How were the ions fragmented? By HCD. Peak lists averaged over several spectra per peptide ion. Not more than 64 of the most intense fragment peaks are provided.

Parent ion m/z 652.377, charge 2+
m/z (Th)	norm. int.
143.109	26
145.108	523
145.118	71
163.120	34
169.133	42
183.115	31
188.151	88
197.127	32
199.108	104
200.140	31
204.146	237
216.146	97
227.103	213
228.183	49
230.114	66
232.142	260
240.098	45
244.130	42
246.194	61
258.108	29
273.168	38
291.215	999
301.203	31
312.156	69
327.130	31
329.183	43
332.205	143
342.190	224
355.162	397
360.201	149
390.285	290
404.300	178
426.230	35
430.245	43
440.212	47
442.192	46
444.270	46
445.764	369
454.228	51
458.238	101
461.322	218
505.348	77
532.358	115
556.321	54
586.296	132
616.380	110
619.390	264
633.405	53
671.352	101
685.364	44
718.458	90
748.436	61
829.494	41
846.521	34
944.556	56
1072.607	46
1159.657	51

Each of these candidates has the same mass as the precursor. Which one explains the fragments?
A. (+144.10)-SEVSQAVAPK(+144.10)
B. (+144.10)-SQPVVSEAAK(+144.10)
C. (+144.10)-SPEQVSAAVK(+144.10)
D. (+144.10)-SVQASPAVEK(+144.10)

Answer: C ((+144.10)-SPEQVSAAVK(+144.10)).

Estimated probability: 99%
Marked peaks: y1 +K(+144.10) 291.215, y2 +V 390.285, y3 +A 461.322, y4 +A 532.358, y5 +S 619.390, y6 +V 718.458, y7 +Q 846.521, y9 +PE 1072.607, b1 +(+144.10)-S 232.142, b3 +PE 458.238, b4 +Q 586.296, b5 +V 685.364, y7-NH3 829.494, a1 204.146, a2 301.203, a3 430.245, int. PE-CO 199.108, int. PE 227.103, int. SAA 230.114, int. EQ-H2O 240.098, int. EQ 258.108, int. VSAA 329.183, int. PEQ 355.162, int. PEQV 454.228, tag ion 145.108